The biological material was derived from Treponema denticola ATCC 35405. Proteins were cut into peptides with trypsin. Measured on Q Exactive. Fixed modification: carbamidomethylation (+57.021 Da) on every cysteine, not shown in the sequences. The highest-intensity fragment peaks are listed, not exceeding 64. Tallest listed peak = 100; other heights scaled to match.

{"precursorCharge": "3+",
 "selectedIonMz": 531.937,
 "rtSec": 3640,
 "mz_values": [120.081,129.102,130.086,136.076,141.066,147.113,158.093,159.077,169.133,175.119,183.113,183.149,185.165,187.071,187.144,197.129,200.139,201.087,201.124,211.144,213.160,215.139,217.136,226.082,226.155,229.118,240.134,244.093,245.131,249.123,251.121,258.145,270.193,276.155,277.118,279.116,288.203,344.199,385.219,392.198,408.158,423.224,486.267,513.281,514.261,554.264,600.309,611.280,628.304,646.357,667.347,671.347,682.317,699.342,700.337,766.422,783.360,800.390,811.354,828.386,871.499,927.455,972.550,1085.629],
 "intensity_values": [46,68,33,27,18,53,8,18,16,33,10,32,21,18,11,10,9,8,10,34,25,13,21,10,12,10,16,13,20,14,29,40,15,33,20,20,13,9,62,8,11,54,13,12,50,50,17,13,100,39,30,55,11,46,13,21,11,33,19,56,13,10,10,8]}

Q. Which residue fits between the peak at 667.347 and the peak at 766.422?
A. The residue matching the gap of 99.075 is valine (V), residue mass 99.068.

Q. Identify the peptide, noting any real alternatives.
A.
1. RLDENAEVIMFEK | 99%

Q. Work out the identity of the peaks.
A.
* 120.081 = F immonium
* 129.102 = y1-H2O
* 130.086 = y1-NH3
* 147.113 = y1
* 185.165 = int. VI-CO
* 201.087 = int. AE
* 201.124 = int. LD-CO
* 213.160 = int. VI
* 217.136 = int. IM-CO
* 226.082 = int. EN-H2O
* 229.118 = int. LD
* 244.093 = int. EN
* 245.131 = int. IM
* 249.123 = b4-NH3²⁺
* 251.121 = int. MF-CO
* 258.145 = y2-H2O
* 270.193 = b2
* 276.155 = y2
* 277.118 = int. FE
* 279.116 = int. MF
* 344.199 = int. VIM
* 385.219 = b3
* 392.198 = int. IMF
* 408.158 = int. MFE
* 423.224 = y3
* 486.267 = a4
* 514.261 = b4
* 554.264 = y4
* 600.309 = a5
* 611.280 = b5-NH3
* 628.304 = b5
* 667.347 = y5
* 671.347 = a6
* 682.317 = b6-NH3
* 699.342 = b6
* 766.422 = y6
* 800.390 = a7
* 811.354 = b7-NH3
* 828.386 = b7
* 927.455 = b8
Probable second peptide in the scan: GELPLITPKPPAAYK, 3+, precursor 532.31. Ions: b2 187.071, y6 646.357, y8 871.499, y9 972.550, y10 1085.629